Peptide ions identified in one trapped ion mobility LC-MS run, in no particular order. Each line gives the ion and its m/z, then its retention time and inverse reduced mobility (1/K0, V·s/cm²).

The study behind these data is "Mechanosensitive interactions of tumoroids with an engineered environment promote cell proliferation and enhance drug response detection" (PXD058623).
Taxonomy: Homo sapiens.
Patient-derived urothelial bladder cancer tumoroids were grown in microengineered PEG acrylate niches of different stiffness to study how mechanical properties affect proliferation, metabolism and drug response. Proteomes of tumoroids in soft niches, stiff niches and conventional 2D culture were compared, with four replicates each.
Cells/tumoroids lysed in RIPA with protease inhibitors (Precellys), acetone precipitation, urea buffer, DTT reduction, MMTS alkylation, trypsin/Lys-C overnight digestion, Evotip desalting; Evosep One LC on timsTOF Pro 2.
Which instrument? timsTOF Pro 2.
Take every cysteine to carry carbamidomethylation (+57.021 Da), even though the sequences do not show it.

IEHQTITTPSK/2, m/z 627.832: 8.4 min, 1/K0 0.904
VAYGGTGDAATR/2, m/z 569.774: 8.8 min, 1/K0 0.857
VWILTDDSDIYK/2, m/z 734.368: 35.3 min, 1/K0 0.991
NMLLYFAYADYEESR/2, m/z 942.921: 41.3 min, 1/K0 1.110
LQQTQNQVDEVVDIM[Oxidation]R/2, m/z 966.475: 25.3 min, 1/K0 1.084
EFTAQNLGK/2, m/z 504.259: 15.6 min, 1/K0 0.818
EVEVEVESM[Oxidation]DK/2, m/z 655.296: 13.7 min, 1/K0 0.899
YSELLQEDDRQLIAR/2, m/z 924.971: 25.7 min, 1/K0 1.131
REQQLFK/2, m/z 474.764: 10.1 min, 1/K0 0.797
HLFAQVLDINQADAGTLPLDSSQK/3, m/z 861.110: 35.7 min, 1/K0 0.966
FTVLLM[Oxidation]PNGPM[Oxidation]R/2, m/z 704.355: 29.8 min, 1/K0 0.945
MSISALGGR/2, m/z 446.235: 13.3 min, 1/K0 0.772
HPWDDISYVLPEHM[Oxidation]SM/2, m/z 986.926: 35.9 min, 1/K0 1.118
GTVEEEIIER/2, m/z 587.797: 21.8 min, 1/K0 0.876
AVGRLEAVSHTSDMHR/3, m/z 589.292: 10.2 min, 1/K0 0.845
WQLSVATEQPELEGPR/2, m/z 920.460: 32.5 min, 1/K0 1.074
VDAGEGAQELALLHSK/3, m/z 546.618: 25.9 min, 1/K0 0.817
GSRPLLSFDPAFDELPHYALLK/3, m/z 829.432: 39.3 min, 1/K0 1.019
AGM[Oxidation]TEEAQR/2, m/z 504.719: 4.6 min, 1/K0 0.779
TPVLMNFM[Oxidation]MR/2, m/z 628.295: 35.2 min, 1/K0 0.886
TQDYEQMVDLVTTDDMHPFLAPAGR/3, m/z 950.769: 40.1 min, 1/K0 1.062
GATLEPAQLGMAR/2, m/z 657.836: 24.9 min, 1/K0 0.930
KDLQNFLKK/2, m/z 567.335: 14.7 min, 1/K0 0.880
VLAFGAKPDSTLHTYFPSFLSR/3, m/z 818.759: 37.1 min, 1/K0 0.998
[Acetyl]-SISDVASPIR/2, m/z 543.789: 24.4 min, 1/K0 0.861
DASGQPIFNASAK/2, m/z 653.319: 18.6 min, 1/K0 0.899
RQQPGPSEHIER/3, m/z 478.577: 6.5 min, 1/K0 0.760
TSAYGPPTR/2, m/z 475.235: 9.7 min, 1/K0 0.781
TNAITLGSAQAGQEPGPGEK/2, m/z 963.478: 19.1 min, 1/K0 1.103
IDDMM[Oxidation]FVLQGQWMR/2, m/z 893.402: 40.1 min, 1/K0 1.064
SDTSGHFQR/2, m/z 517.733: 5.8 min, 1/K0 0.809
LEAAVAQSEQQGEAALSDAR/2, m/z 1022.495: 24.4 min, 1/K0 1.139
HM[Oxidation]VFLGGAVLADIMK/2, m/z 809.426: 39.0 min, 1/K0 1.048
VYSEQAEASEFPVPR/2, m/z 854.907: 26.3 min, 1/K0 1.033
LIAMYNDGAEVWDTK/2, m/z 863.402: 32.8 min, 1/K0 1.057
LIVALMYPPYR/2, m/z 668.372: 37.7 min, 1/K0 1.017
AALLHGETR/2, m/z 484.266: 8.7 min, 1/K0 0.840
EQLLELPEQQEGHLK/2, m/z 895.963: 26.5 min, 1/K0 1.080
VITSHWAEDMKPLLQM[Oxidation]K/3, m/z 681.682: 29.5 min, 1/K0 0.940
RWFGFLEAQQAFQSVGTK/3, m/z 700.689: 37.4 min, 1/K0 0.934
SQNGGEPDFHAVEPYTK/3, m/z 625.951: 20.1 min, 1/K0 0.877
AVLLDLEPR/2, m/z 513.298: 31.7 min, 1/K0 0.869